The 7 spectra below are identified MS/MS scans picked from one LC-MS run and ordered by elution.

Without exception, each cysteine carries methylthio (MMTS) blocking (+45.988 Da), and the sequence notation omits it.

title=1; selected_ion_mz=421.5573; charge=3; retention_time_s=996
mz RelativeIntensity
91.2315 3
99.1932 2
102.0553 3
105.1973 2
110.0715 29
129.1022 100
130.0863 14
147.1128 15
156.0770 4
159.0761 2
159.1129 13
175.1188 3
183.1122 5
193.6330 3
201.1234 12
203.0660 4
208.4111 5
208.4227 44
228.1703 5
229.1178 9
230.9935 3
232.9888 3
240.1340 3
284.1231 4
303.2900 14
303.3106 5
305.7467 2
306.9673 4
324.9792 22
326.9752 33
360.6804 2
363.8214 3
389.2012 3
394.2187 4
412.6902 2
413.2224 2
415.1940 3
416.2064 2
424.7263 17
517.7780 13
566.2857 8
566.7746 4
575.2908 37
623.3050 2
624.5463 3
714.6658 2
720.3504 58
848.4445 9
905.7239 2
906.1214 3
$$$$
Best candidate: IDSVKPSSSSQK
Reliability: 0.99
Runners-up: n/a
Elemental formula: C52H91N15O21 | Share of listed intensity explained: 55% | From protein: E3 ubiquitin-protein ligase RBBP6 (Rbbp6, P97868) | Precursor neutral mass: 1261.650 Da | Order not fixed by the main ion series: S3-V4, S7-Q11
Explained peaks: y1 147.1128; y6 623.3050; y7 720.3504; y7++ 360.6804; y8 848.4445; y8++ 424.7263; y10++ 517.7780; y11++ 575.2908; b2 229.1178; y1-H2O 129.1022; y1-NH3 130.0863; y11-H2O++ 566.2857; y11-NH3++ 566.7746; a2 201.1234

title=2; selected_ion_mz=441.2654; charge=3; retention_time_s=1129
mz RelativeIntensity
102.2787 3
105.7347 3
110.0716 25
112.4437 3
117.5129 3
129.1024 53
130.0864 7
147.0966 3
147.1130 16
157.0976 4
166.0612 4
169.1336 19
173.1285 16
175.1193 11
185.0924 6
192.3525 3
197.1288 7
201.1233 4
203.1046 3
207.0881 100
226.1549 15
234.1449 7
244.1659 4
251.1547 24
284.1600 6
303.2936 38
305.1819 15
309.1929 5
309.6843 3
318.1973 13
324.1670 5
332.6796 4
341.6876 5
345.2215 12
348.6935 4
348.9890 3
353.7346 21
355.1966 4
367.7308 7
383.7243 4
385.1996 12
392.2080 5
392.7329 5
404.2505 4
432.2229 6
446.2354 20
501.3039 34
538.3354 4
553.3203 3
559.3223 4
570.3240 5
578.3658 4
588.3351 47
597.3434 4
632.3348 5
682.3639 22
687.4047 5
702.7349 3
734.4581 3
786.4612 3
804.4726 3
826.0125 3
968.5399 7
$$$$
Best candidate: KPKPSPVSPVASK
Reliability: 0.99
Runners-up: n/a
Elemental formula: C60H104N16O17 | Share of listed intensity explained: 42% | From protein: E3 ubiquitin-protein ligase RNF213 (Rnf213, E9Q555) | Precursor neutral mass: 1320.774 Da | Order not fixed by the main ion series: P4-S5
Explained peaks: y1 147.1130; y2 234.1449; y3 305.1819; y4 404.2505; y5 501.3039; y5++ 251.1547; y6 588.3351; y7 687.4047; y8++ 392.7329; y10 968.5399; y12++ 597.3434; b2 226.1549; b5 538.3354; b6++ 318.1973; b7 734.4581; b7++ 367.7308; y1-H2O 129.1024; y1-NH3 130.0864; y6-H2O 570.3240; y8-H2O++ 383.7243; b6-H2O++ 309.1929; b6-NH3++ 309.6843; int SPV 284.1600; int SPVA 355.1966

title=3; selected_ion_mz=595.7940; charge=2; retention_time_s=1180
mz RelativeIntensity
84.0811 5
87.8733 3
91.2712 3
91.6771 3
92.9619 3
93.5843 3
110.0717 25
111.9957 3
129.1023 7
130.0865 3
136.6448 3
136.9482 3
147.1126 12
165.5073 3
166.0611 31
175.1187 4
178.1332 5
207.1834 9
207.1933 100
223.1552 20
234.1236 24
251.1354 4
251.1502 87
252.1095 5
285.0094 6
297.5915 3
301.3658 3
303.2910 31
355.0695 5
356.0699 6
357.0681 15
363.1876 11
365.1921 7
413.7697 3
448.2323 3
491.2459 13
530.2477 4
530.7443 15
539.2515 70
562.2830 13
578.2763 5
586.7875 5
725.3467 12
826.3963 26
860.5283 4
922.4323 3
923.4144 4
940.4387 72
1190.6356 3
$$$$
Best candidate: LHNTYAGASEK
Reliability: 0.99
Runners-up: n/a
Elemental formula: C51H79N15O18 | Share of listed intensity explained: 57% | From protein: Tyrosine-protein phosphatase non-receptor type 13 (Ptpn13, Q64512) | Precursor neutral mass: 1189.573 Da | Order not fixed by the main ion series: G7-A8, S9-E10
Explained peaks: y1 147.1126; y3 363.1876; y5 491.2459; y6 562.2830; y7 725.3467; y8 826.3963; y9 940.4387; y10++ 539.2515; b2 251.1502; b3 365.1921; y1-H2O 129.1023; y1-NH3 130.0865; y9-H2O 922.4323; y9-NH3 923.4144; y10-H2O++ 530.2477; b4-H2O 448.2323; a2 223.1552; precursor-H2O++ 586.7875; int HN 252.1095; immonium K-NH3 84.0811; immonium H 110.0717

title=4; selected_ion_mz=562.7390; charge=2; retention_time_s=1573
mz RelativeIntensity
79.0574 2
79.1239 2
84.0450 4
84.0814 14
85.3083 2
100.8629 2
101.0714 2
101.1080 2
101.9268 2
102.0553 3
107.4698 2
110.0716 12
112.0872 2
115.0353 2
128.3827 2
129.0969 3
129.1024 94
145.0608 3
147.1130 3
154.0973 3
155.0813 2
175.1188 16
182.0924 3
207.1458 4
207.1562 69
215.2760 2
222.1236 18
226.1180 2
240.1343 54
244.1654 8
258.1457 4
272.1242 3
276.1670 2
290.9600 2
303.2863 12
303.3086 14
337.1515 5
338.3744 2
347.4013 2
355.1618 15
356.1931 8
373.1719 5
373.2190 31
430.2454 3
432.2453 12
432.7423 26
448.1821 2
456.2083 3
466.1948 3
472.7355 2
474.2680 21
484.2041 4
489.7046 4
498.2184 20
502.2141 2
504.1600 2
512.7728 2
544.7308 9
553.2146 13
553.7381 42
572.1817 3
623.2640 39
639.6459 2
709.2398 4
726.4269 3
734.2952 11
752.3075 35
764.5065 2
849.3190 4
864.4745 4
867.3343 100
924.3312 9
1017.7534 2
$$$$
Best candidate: EKDECTPTR
Reliability: 0.99
Runners-up: n/a
Elemental formula: C43H73N13O18S2 | Share of listed intensity explained: 53% | From protein: U2 snRNP-associated SURP motif-containing protein (U2surp, Q6NV83) | Precursor neutral mass: 1123.463 Da | Order not fixed by the main ion series: none
Explained peaks: y1 175.1188; y2 276.1670; y3 373.2190; y4 474.2680; y5 623.2640; y6 752.3075; y7 867.3343; y8++ 498.2184; b2 258.1457; b3 373.1719; b4 502.2141; b7 849.3190; y3-NH3 356.1931; y6-H2O 734.2952; y8-NH3++ 489.7046; b2-H2O 240.1343; b3-H2O 355.1618; b4-H2O 484.2041; a1 102.0553; precursor-H2O++ 553.7381; immonium E-H2O 84.0450; immonium K-NH3 84.0814; immonium K 101.1080; immonium R-NH3 112.0872

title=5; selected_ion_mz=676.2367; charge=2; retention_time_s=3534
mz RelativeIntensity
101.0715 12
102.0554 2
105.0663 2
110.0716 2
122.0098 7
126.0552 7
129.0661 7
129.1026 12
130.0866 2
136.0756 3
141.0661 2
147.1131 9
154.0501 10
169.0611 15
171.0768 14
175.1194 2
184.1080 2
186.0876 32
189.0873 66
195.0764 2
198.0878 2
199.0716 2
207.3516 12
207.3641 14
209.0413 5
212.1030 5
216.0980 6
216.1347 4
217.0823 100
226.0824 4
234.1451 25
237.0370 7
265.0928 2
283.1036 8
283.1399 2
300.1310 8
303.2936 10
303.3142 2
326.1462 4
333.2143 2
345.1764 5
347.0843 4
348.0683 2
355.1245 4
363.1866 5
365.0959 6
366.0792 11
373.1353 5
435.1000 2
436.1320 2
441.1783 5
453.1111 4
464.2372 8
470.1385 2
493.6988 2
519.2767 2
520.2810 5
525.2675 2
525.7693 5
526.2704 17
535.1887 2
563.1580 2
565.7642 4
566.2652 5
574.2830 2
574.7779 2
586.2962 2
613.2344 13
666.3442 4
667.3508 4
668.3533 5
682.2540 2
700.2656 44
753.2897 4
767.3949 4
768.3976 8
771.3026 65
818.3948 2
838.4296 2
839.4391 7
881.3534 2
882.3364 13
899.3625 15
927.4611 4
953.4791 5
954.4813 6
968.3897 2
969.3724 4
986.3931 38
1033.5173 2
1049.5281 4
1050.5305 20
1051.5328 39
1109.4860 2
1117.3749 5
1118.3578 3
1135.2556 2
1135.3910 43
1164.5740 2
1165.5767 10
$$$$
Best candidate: SECSQASCTESK
Reliability: 0.99
Runners-up: n/a
Elemental formula: C48H82N14O23S4 | Share of listed intensity explained: 61% | From protein: MORC family CW-type zinc finger protein 3 (Morc3, F7BJB9) | Precursor neutral mass: 1350.459 Da | Order not fixed by the main ion series: S1-E2
Explained peaks: y1 147.1131; y2 234.1451; y3 363.1866; y4 464.2372; y5 613.2344; y6 700.2656; y7 771.3026; y8 899.3625; y9 986.3931; y9++ 493.6988; y10 1135.3910; b2 217.0823; b3 366.0792; b4 453.1111; y1-H2O 129.1026; y1-NH3 130.0866; y2-H2O 216.1347; y3-H2O 345.1764; y6-H2O 682.2540; y7-H2O 753.2897; y8-H2O 881.3534; y8-NH3 882.3364; y8-H2O++ 441.1783; y9-H2O 968.3897; y9-NH3 969.3724; y10-H2O 1117.3749; y10-NH3 1118.3578; b2-H2O 199.0716; b3-H2O 348.0683; b4-H2O 435.1000; b5-H2O 563.1580; a2 189.0873; int SQ-H2O 198.0878; int CS-CO 209.0413; int SQ 216.0980; int CS 237.0370; int CSQ-H2O 347.0843; int CSQ 365.0959; int CSQA 436.1320; immonium Q 101.0715; immonium E 102.0554
Probably co-isolated: GQNPNATFGEVSK, 2+, precursor 674.83. Ions: b2 186.0876; b3 300.1310; y3 333.2143; y5 519.2767; y6 666.3442; y7 767.3949; y8 838.4296; y10 1049.5281

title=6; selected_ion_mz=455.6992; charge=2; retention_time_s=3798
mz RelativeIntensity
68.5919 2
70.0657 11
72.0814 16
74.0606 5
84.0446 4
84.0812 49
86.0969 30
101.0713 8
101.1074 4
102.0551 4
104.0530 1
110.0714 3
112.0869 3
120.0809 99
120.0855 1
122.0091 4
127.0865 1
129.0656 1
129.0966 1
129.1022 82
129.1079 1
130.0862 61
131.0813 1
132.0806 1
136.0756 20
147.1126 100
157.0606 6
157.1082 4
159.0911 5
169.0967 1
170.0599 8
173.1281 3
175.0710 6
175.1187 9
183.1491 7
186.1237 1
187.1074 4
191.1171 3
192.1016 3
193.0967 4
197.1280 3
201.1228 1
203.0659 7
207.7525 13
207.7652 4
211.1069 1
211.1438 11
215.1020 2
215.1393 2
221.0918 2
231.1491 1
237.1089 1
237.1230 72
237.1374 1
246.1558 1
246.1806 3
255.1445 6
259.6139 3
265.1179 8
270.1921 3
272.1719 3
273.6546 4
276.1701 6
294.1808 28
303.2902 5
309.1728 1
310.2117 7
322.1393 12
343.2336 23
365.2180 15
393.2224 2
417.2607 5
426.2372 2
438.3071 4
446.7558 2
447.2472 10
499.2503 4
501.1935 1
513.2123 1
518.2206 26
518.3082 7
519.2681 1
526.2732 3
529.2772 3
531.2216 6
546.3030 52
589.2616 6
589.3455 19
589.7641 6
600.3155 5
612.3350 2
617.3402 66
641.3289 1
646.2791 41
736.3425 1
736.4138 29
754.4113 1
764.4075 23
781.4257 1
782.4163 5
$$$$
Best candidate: TYGAPCPR
Reliability: 0.95
Runners-up: n/a
Elemental formula: C38H59N11O11S2 | Share of listed intensity explained: 20% | From protein: 182 kDa tankyrase-1-binding protein (Tnks1bp1, P58871) | Precursor neutral mass: 909.384 Da | Order not fixed by the main ion series: T1-Y2, P5-C6
Explained peaks: y1 175.1187; y2 272.1719; y4 518.2206; y4++ 259.6139; y5 589.2616; y6 646.2791; b2 265.1179; b3 322.1393; y1-H2O 157.1082; y2-NH3 255.1445; y4-NH3 501.1935; a1 74.0606; a2 237.1230; immonium P 70.0657; immonium R-NH3 112.0869; immonium Y 136.0756
Probably co-isolated: RIFEAFK, 2+, precursor 455.76. Ions: y1 147.1126; b2 270.1921; y2 294.1808; y3 365.2180; b3 417.2607; b4 546.3030; b5 617.3402; y5 641.3289; y6 754.4113; b6 764.4075

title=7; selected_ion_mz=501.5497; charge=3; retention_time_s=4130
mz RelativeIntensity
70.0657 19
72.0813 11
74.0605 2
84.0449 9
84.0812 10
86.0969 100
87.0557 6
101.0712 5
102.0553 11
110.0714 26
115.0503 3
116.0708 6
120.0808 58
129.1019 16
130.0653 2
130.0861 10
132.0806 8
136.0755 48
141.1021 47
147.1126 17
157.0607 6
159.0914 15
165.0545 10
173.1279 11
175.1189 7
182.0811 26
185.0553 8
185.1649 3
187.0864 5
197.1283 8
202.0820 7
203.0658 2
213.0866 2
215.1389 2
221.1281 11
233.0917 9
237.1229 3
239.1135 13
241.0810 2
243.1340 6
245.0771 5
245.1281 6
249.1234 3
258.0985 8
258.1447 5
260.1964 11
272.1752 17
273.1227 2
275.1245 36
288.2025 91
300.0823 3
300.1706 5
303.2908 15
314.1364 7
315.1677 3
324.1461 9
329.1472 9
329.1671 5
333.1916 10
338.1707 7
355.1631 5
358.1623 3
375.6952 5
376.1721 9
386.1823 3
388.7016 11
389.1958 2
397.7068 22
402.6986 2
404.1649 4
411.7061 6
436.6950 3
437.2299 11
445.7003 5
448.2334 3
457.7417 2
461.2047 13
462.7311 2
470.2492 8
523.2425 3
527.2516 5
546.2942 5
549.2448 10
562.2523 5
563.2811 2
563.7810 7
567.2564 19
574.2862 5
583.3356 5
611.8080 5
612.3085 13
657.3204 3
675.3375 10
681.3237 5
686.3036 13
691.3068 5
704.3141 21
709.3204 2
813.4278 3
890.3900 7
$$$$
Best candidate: SNDDEETEIHWK
Reliability: 0.99
Runners-up: n/a
Elemental formula: C63H91N17O26 | Share of listed intensity explained: 26% | From protein: Protein TASOR (Tasor, Q69ZR9) | Precursor neutral mass: 1501.627 Da | Order not fixed by the main ion series: S1-N2, D3-E6, T7-E8
Explained peaks: y1 147.1126; y1++ 74.0605; y2 333.1916; y3 470.2492; y4 583.3356; y6 813.4278; b2 202.0820; y1-H2O 129.1019; y1-NH3 130.0861; y7-H2O++ 462.7311; y8-H2O++ 527.2516; b2-NH3 185.0553; b3-NH3 300.0823; int IHW 437.2299; immonium E-H2O 84.0449; immonium K-NH3 84.0812; immonium L/I 86.0969; immonium N 87.0557; immonium E 102.0553; immonium H 110.0714; immonium W 159.0914

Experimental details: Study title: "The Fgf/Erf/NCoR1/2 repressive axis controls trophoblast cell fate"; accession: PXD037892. The sample analysed here came from Mus musculus. Recorded for this sample: strain: TSGFP trophoblast stem cell line; material: trophoblast stem cells; genotype: Tbl1x-3xFlag overexpression; treatment: PD0325901; dose: 3 µM; extract: anti-FLAG co-immunoprecipitation of nuclear extract, on-bead digest; method: Q Exactive HF. Protease for the digest: trypsin. Ions fragmented via HCD.